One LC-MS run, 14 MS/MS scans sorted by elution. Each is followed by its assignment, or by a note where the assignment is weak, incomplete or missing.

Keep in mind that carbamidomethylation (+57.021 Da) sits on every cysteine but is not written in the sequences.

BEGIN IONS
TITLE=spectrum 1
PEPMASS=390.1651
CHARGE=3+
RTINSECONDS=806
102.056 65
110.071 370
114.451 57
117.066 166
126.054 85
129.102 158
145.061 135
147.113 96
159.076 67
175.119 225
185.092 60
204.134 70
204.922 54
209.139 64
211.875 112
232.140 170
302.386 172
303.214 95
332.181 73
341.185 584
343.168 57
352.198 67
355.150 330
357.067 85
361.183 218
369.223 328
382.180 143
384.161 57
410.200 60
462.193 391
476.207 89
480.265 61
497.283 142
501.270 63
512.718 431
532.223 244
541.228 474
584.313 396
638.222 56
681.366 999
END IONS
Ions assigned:
175.12 → y(1) +R
232.14 → y(2) +G
361.18 → y(3) +E
476.21 → y(4) +D
382.18 → y(6)++ +MR
462.19 → y(7)++ +C
512.72 → y(8)++ +T
541.23 → y(9)++ +G
145.06 → b(2) +SG
343.17 → y(3)-H2O
532.22 → y(9)-H2O++
117.07 → a(2)
384.16 → parent-H2O+++
102.06 → Imm-E
Best candidate: SGTCMRDEGR 98%
Theoretical neutral mass: 1167.4761 Da; Error: -2.2 ppm; Explained intensity: 38%; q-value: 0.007

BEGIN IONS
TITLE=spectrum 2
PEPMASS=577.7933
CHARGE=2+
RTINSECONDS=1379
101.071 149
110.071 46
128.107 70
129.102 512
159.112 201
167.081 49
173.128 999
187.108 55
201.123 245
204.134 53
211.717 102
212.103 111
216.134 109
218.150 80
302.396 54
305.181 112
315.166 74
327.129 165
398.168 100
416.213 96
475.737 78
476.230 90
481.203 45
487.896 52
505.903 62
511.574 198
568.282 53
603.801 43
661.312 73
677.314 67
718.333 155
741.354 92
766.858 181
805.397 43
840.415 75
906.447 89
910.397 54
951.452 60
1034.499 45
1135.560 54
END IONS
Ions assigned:
204.13 → y(2) +GK
416.21 → y(4) +PD
741.35 → y(7) +STH
840.42 → y(8) +V
187.11 → b(2) +SV
315.17 → b(3) +Q
951.45 → b(9)
476.23 → b(9)++
129.10 → y(1)-H2O
475.74 → y(9)-H2O++
159.11 → a(2)
101.07 → Imm-Q
110.07 → Imm-H
Best candidate: SVQVSTHPDGK 90%
Theoretical neutral mass: 1153.5728 Da; Error: -0.6 ppm; Explained intensity: 32%; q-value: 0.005

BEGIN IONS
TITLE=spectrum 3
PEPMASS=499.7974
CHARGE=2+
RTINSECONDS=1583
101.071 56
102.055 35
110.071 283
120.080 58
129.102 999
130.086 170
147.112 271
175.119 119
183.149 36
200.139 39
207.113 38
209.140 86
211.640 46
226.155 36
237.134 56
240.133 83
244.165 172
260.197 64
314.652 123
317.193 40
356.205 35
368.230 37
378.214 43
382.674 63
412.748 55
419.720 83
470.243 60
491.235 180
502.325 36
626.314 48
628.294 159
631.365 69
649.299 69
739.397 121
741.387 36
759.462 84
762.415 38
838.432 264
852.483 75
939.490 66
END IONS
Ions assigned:
147.11 → y(1) +K
260.20 → y(2) +L
502.33 → y(4) +EI
631.37 → y(5) +E
759.46 → y(6) +K
240.13 → b(2) +[Gln->pyro-Glu]-QK
368.23 → b(3) +K
626.31 → b(5) +EE
739.40 → b(6) +I
852.48 → b(7) +L
129.10 → y(1)-H2O
130.09 → y(1)-NH3
101.07 → Imm-Q
102.06 → Imm-E
Best candidate: [Gln->pyro-Glu]-QKKEEILK 95%
Theoretical neutral mass: 997.5808 Da; Error: -0.5 ppm; Explained intensity: 48%; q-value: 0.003

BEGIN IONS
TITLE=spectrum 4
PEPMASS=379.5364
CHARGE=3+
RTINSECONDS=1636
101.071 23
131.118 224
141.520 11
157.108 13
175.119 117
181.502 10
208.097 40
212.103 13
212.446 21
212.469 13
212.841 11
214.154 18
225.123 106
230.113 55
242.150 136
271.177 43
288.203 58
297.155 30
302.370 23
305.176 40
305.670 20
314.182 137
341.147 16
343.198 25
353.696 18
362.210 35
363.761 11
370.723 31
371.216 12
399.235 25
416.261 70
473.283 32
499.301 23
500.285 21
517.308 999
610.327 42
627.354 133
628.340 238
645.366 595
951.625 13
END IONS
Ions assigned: none
Best candidate: no reliable match

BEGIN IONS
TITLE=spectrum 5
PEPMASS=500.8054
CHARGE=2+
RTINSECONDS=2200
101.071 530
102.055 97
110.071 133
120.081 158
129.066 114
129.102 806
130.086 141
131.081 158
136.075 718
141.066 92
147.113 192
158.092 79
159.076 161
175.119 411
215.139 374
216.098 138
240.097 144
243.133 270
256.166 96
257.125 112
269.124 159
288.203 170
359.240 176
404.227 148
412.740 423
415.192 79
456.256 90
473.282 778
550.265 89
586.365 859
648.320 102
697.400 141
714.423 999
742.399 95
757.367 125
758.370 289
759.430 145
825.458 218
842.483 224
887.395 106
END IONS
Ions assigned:
175.12 → y(1) +R
288.20 → y(2) +L
243.13 → b(2) +EL
158.09 → y(1)-NH3
102.06 → a(1)
215.14 → a(2)
Best candidate: ELKRWLR 80%; alternatively another sequence or form 20%

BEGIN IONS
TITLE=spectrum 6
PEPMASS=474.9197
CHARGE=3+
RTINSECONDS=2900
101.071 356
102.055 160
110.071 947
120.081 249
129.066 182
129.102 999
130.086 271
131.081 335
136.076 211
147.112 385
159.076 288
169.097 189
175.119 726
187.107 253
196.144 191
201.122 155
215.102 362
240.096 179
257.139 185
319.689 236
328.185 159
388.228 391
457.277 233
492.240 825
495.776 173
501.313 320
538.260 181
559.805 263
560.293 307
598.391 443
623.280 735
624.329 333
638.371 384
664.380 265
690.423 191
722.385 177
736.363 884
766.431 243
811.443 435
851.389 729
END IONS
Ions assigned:
175.12 → y(1) +R
388.23 → y(3) +VN
501.31 → y(4) +I
638.37 → y(5) +H
319.69 → y(5)++
766.43 → y(6) +Q
159.08 → b(2) +AS
495.78 → y(8)-H2O++
559.81 → y(9)-H2O++
560.29 → y(9)-NH3++
624.33 → y(10)-NH3++
131.08 → a(2)
101.07 → Imm-Q
102.06 → Imm-E
110.07 → Imm-H
Best candidate: ASQQEIQHIVNR 95%
Theoretical neutral mass: 1421.7375 Da; Error: -0.2 ppm; Explained intensity: 38%; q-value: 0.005
Another precursor seems to contribute: VDLMTSER, charge 2, m/z 475.73; its peaks: b(2) 215.10, b(3) 328.19, y(4) 492.24, y(5) 623.28, y(6) 736.36, y(7) 851.39

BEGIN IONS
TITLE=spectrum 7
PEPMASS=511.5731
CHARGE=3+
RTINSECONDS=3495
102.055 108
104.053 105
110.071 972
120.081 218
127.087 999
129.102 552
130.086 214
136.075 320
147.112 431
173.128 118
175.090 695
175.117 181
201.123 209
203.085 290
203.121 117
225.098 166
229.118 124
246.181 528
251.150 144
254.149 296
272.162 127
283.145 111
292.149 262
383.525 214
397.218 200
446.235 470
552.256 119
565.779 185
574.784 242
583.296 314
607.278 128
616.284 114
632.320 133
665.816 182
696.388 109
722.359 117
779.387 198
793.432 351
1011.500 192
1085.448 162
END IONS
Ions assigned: none
Best candidate: no peptide assigned
A peptide near this m/z would explain some peaks: ASLLHSMPLHSSPR, charge 3, m/z 511.60; its peaks: y(1) 175.12, b(3) 272.16, y(4) 446.24, y(5) 583.30, y(6) 696.39, y(7) 793.43, y(9) 1011.50

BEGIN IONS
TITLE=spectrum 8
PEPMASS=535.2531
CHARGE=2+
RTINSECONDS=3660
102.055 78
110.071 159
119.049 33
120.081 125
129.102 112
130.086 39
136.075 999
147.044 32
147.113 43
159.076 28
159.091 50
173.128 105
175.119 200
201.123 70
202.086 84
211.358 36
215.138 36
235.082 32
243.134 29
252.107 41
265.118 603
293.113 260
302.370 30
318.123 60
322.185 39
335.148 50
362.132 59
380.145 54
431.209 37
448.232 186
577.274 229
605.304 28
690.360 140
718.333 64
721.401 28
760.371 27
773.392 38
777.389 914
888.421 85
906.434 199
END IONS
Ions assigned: none
Best candidate: no reliable match

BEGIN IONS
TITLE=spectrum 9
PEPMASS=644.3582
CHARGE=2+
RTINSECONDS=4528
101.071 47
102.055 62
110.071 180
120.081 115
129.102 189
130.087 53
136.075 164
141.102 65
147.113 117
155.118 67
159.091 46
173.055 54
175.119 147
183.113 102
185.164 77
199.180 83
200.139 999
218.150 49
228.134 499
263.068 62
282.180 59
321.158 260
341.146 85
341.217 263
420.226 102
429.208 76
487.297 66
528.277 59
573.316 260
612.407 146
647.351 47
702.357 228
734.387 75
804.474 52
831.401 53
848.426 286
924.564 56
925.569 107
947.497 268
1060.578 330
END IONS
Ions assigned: none
Best candidate: unidentified

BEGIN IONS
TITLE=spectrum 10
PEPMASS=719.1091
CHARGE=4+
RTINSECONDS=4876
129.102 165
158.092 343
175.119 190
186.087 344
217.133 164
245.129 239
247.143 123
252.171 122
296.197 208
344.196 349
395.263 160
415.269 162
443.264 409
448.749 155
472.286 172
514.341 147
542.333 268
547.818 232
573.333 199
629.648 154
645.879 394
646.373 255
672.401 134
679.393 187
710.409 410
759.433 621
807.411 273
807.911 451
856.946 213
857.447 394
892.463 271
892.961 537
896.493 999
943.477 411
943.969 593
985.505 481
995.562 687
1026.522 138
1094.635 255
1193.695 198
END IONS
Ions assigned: none
Best candidate: no confident match
A peptide near this m/z would explain some peaks: FPVVVHSVTPSLR, charge 2, m/z 719.42; its peaks: y(1) 175.12, b(2) 245.13, b(3) 344.20, b(4) 443.26, y(4) 472.29, b(5) 542.33, y(5) 573.33, y(6) 672.40, b(6) 679.39, y(7) 759.43, y(8) 896.49, y(9) 995.56, y(10) 1094.64, y(11) 1193.70

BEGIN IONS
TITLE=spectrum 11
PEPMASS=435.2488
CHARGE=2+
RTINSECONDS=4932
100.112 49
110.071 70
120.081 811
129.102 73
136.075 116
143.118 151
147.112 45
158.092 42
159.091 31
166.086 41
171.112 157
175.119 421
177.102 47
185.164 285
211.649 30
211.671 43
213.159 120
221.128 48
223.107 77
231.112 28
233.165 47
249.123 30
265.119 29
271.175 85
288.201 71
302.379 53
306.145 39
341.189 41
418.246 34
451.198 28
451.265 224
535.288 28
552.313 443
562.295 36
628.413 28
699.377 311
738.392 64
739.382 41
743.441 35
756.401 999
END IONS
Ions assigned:
175.12 → y(1) +R
288.20 → y(2) +L
451.27 → y(3) +Y
552.31 → y(4) +T
699.38 → y(5) +F
756.40 → y(6) +G
171.11 → b(2) +LG
158.09 → y(1)-NH3
271.18 → y(2)-NH3
535.29 → y(4)-NH3
341.19 → y(5)-H2O++
738.39 → y(6)-H2O
739.38 → y(6)-NH3
143.12 → a(2)
221.13 → FT-CO internal
231.11 → FT-H2O internal
249.12 → FT internal
265.12 → TY internal
306.15 → GFT internal
120.08 → Imm-F
136.08 → Imm-Y
Best candidate: LGFTYLR 98%
Theoretical neutral mass: 868.4807 Da; Error: +2.7 ppm; Explained intensity: 78%; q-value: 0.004

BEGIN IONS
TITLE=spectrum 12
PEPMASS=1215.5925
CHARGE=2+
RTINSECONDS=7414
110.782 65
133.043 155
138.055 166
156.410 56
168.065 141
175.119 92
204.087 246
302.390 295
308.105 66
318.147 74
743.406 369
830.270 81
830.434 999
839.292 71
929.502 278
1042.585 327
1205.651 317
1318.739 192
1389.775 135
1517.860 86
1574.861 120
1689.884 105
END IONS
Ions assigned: none
Best candidate: unknown

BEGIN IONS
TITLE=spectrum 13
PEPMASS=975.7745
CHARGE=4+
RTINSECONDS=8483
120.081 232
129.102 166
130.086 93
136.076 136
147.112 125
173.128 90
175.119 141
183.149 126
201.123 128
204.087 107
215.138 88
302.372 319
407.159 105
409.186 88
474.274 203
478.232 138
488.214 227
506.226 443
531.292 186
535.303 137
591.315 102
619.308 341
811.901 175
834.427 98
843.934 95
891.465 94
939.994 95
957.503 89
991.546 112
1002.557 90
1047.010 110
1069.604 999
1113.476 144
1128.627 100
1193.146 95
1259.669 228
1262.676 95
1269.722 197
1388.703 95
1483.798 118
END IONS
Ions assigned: none
Best candidate: unassigned

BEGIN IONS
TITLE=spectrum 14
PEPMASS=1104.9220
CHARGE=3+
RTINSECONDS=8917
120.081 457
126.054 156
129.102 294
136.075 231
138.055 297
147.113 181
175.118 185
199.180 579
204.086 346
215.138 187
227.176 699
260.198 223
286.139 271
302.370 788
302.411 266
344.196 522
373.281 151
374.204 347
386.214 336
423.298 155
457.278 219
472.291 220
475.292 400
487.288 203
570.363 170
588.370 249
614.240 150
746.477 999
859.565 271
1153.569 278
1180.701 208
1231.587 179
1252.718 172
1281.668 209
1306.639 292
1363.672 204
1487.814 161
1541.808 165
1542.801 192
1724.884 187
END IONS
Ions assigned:
147.11 → y(1) +K
260.20 → y(2) +L
373.28 → y(3) +I
746.48 → y(6) +PYL
859.57 → y(7) +I
1180.70 → y(10) +SSF
1306.64 → y(22)++
227.18 → b(2) +LL
475.29 → b(4) +FT
588.37 → b(5) +L
129.10 → y(1)-H2O
457.28 → b(4)-H2O
570.36 → b(5)-H2O
199.18 → a(2)
215.14 → TL internal
374.20 → IPY internal
487.29 → IPYL internal
120.08 → Imm-F
136.08 → Imm-Y
Best candidate: LLFTLLSEEEYHLTENEASSFIPYLILK 90%
Theoretical neutral mass: 3311.7217 Da; Error: +6.8 ppm; Explained intensity: 54%; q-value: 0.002

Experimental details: The study's record names Mus musculus and Rattus norvegicus. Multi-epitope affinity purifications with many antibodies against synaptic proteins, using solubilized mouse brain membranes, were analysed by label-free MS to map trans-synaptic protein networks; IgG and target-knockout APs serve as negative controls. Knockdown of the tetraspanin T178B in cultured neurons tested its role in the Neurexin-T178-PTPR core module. Enzyme: trypsin. The fragments were produced by HCD.